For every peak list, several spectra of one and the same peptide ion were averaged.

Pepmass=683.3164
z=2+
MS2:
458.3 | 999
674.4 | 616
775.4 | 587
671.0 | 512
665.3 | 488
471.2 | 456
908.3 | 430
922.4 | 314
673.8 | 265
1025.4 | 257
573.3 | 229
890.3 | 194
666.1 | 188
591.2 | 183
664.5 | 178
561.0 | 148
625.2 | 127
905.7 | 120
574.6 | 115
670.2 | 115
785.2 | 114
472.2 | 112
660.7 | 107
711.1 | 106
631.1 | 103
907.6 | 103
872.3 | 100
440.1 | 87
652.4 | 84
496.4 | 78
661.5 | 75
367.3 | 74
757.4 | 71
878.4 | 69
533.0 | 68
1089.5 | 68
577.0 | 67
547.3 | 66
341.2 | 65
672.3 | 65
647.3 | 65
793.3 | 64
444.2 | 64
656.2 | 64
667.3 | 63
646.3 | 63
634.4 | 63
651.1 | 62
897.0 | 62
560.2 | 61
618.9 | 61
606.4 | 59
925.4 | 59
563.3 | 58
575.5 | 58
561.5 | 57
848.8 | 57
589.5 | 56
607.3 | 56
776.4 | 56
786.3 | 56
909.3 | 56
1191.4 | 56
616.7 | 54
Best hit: GPWCFTTDPSVR (confidence 0.99)
Modifications: none | Molecular formula: C61H88N16O18S | Calculated mass: 1364.6183 Da | Matched intensity: 39% | Cleavages seen: 7 of 11 | Order taken from the database: G1-P2, P9-V11
Matched peaks: 458.3 is y4, 573.3 is y5, 775.4 is y7, 922.4 is y8, 1025.4 is y9, 606.4 is y10++, 341.2 is b3, 444.2 is b4, 591.2 is b5, 793.3 is b7, 908.3 is b8, 1191.4 is b11, 757.4 is y7-H2O, 890.3 is b8-H2O, 563.3 is a5, 776.4 is y7 M+1, 909.3 is b8 M+1

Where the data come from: Source species: Rattus norvegicus. The data were collected using CID fragmentation. Fragment masses are of low resolution, good to about 0.5 m/z.